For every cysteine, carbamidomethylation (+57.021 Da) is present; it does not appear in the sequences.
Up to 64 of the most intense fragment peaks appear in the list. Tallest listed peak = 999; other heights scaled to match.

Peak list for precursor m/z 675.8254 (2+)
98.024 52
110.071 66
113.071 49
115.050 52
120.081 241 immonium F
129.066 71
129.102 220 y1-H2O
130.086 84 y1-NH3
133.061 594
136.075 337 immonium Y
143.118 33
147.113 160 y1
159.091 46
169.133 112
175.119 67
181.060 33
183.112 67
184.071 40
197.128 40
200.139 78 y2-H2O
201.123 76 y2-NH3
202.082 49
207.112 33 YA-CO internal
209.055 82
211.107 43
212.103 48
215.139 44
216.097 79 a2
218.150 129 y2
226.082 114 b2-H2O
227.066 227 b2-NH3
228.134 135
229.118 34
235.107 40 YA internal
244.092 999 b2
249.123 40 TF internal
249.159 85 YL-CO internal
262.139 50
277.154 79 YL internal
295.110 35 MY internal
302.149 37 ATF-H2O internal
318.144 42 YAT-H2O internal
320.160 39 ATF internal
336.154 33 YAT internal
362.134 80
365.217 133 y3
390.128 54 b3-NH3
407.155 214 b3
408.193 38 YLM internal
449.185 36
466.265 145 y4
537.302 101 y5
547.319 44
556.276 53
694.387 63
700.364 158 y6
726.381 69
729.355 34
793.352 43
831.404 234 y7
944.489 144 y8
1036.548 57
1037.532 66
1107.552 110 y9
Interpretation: DQYLMYATFAK
Confidence in the match: very strong
Modified residues: none; Theoretical neutral mass: 1349.6326 Da; Intensity explained: 66%; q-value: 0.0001; Source protein: Aspartyl/glutamyl-tRNA(Asn/Gln) amidotransferase subunit B (gatB, B5Y6U9); Protein positions: 323-333; Taxon: Coprothermobacter proteolyticus; Measured neutral mass: 1349.636 Da

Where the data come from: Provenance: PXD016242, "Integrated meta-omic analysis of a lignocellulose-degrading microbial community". Recorded for this sample: organism: SEM1b microbial consortium (Ruminiclostridium thermocellum, Coprothermobacter proteolyticus, Methanothermobacter thermautotrophicus and others); material: cells from culture; medium: spruce cellulose medium; time: 18 h. Digestion protease: trypsin. Spectra from Q Exactive, fragmentation method HCD.